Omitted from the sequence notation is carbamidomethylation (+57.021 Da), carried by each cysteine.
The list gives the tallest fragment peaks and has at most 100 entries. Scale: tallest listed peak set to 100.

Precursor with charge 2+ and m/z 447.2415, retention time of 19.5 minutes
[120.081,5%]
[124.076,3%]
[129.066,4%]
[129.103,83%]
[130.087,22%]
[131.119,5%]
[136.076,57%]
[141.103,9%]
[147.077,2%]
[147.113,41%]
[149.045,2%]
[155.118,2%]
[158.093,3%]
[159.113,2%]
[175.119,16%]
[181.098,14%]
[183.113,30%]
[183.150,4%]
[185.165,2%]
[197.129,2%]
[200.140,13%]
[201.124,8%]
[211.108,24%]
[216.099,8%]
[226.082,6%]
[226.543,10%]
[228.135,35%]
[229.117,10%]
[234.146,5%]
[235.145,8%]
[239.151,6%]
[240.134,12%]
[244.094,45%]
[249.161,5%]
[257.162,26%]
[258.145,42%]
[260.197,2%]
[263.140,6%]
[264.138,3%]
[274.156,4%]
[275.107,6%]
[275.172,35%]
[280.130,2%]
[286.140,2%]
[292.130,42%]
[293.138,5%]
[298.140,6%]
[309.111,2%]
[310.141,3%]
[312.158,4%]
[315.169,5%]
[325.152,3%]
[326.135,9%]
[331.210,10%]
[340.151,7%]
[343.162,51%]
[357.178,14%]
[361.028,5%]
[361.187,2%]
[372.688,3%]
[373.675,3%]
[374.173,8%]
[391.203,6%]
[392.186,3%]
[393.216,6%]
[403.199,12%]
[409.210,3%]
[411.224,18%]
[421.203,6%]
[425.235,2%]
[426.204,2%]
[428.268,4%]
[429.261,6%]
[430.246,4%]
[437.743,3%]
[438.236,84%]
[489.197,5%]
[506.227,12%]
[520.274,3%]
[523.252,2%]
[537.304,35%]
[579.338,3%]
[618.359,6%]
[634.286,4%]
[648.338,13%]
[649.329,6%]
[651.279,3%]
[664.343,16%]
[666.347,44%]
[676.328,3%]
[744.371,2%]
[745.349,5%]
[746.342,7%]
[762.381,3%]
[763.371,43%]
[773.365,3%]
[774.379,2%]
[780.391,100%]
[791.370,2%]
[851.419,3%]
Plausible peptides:
- INEVYQK | 99%
PTMs: none | Chemical formula: C40H64N10O13 | Calculated mass: 892.4654 Da | Cleavages seen: 6 of 6 | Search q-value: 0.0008 | Protein: Endoribonuclease L-PSP, putative (Ferpe_0215, H9UA23) | Residues: 87-93 | Species: Fervidobacterium pennivorans
Fragment assignments: 129.103: y1-H2O; 130.087: y1-NH3; 136.076: immonium Y; 147.113: y1; 200.140: a2; 211.108: b2-NH3; 216.099: int NE-CO; 226.082: int NE-H2O; 228.135: b2; 235.145: int VY-CO; 244.094: int NE; 257.162: y2-H2O; 258.145: y2-NH3; 263.140: int VY; 275.172: y2; 292.130: int YQ; 325.152: int NEV-H2O; 340.151: b3-NH3; 343.162: int NEV; 357.178: b3; 374.173: int EVY-H2O; 392.186: int EVY; 438.236: y3; 506.227: int NEVY; 520.274: y4-NH3; 537.304: y4; 648.338: y5-H2O; 666.347: y5; 762.381: y6-H2O; 763.371: y6-NH3; 780.391: y6

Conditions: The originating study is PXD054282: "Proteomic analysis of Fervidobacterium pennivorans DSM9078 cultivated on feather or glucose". Biological source: Fervidobacterium pennivorans DSM 9078. Sample conditions: strain: DSM 9078; genome: CP003260. The enzyme used for digestion was trypsin. Instrument used: Orbitrap Exploris 480.